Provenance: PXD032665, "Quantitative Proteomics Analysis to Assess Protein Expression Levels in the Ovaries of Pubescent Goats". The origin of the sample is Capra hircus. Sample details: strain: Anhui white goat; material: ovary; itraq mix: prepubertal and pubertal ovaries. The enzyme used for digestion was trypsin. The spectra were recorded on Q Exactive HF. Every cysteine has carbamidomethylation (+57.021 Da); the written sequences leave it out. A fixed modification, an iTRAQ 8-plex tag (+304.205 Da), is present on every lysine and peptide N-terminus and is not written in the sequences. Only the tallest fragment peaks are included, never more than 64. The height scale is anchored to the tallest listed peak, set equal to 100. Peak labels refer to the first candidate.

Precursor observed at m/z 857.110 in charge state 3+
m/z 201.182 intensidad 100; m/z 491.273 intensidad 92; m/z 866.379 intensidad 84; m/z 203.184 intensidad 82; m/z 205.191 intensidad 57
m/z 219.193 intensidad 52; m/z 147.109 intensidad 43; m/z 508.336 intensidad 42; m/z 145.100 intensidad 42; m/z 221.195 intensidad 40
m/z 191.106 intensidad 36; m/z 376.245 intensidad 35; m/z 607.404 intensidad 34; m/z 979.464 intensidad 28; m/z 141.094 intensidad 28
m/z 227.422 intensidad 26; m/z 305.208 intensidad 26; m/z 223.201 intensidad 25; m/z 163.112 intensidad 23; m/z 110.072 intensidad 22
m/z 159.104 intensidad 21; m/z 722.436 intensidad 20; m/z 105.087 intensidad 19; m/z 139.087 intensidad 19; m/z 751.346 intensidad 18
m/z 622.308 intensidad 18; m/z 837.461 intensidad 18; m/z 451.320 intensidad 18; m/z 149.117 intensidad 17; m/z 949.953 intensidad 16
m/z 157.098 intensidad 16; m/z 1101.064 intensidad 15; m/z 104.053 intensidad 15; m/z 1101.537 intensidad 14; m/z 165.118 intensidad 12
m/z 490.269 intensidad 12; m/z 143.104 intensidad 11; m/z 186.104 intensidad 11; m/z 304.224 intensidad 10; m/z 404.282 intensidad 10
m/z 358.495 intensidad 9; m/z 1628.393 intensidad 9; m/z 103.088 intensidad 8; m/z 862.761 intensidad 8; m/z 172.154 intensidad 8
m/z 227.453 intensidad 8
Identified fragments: imm(M) at 104.053, tag ion at 305.208, b1 at 376.245, y1 at 451.320, b2 at 491.273, y2 at 508.336, y3 at 607.404, b3 at 622.308, y4 at 722.436, b4 at 751.346, y5 at 837.461, b5 at 866.379, b6 at 979.464
ID: ADMEDLM(ox)SSKDDVGK [very strong, 99%]
Modifications: oxidation on M7
Backbone bonds with an ion: 11 of 14
Measured neutral mass: 2568.308 Da
Residues whose order the peaks leave open: M7-K10